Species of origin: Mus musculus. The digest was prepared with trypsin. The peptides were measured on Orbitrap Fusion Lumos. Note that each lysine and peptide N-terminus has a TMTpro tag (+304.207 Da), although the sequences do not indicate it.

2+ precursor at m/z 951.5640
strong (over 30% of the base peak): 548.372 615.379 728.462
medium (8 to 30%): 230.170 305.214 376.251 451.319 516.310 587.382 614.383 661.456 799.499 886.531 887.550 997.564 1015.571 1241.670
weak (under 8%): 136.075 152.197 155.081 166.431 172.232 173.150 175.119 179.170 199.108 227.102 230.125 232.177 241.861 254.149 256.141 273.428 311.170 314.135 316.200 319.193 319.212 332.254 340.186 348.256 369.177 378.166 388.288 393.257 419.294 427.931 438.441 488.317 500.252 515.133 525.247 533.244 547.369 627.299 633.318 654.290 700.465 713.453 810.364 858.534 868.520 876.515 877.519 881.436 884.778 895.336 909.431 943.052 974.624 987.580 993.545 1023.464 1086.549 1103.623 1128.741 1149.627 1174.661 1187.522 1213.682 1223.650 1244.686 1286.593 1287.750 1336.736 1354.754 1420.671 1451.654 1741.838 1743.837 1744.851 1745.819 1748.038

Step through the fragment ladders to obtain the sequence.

Taking the precursor at m/z 951.5640 with its charge of 2+, we get a neutral mass of 1901.113 Da.

y ladder, starting at 19.018 for water plus a proton, read from the C-terminus:
y1 451.319: +432.301 = K(+304.21)
y2 548.372: +97.053 = P
y3 661.456: +113.084 = L/I
y5 887.550: +226.094 = a gap that could be E + P
y7 1103.623: +216.073 = a gap that could be D + T, or E + S
y8 1174.661: +71.038 = A
y9 1287.750: +113.089 = L/I
From: last y ion; to: whole peptide (MH+); difference: 614.37 = a stretch that the mass alone does not identify

b series, reading in from the N-terminus, initial value a proton (1.007):
b2 516.310: +515.303 = a gap that could be N + P, after taking off the terminal +304.21
b3 615.379: +99.069 = V
b4 728.462: +113.083 = L/I
b5 799.499: +71.037 = A
b6 886.531: +87.032 = S
b7 1015.571: +129.040 = E
b9 1241.670: +226.099 = a gap that could be E + P
b10 1354.754: +113.084 = L/I
Mass difference, last b ion to MH+ minus H2O: 529.36 = a gap that could be K(+304.21) + P

What the steps support is [515.303 Da]VLASE[226.099 Da]LPK; they leave the rest open. L stands for leucine or isoleucine, which have the same mass.

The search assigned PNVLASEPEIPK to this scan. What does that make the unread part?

515.303: (tmtpro)-PN, 515.303 by calculation
226.099: PE, 226.095 by calculation
The whole peptide comes to 1901.112 Da, against 1901.113 measured.

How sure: confident, 99%
Fragment matches: 548.372 y2, 615.379 b3, 728.462 b4, 887.550 y5, 1015.571 b7, 799.499 b5, 516.310 b2, 305.214 whole tag, 451.319 y1, 587.382 a3, 1241.670 b9, 886.531 b6, 661.456 y3, 997.564 b7-H2O, 1354.754 b10, 227.102 EP internal, 987.580 a7, 1174.661 y8, 868.520 b6-H2O, 340.186 PEI internal, 700.465 a4, 488.317 a2, 1287.750 y9, 1223.650 b9-H2O, 858.534 a6, 1103.623 y7, 943.052 p-NH3(2+), 1336.736 b10-H2O, 314.135 SEP internal, 199.108 EP-CO internal